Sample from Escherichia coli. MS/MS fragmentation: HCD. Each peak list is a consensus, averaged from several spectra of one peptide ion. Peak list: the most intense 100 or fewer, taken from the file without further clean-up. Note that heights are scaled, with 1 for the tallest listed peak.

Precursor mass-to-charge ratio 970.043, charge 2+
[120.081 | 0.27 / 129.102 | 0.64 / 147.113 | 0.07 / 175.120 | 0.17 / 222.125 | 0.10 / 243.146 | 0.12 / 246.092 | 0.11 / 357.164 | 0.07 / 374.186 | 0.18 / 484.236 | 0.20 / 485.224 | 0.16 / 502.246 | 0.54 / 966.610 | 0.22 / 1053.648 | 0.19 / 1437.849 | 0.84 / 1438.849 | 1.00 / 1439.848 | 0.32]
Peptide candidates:
  MNKQPSSLSPLVQLAGIR - very likely
Elemental formula: C84H147N25O25S; Theoretical neutral mass: 1938.0721 Da; Matched intensity: 79%; Bond coverage: 6 of 17
Peak annotations: 175.120: y1 | 966.610: y9 | 1053.648: y10 | 1437.849: y14 | 246.092: b2 | 374.186: b3 | 502.246: b4 | 357.164: b3-17 | 484.236: b4-18 | 485.224: b4-17 | 243.146: int(NK) | 1438.849: y14 iso1 | 1439.848: y14 iso2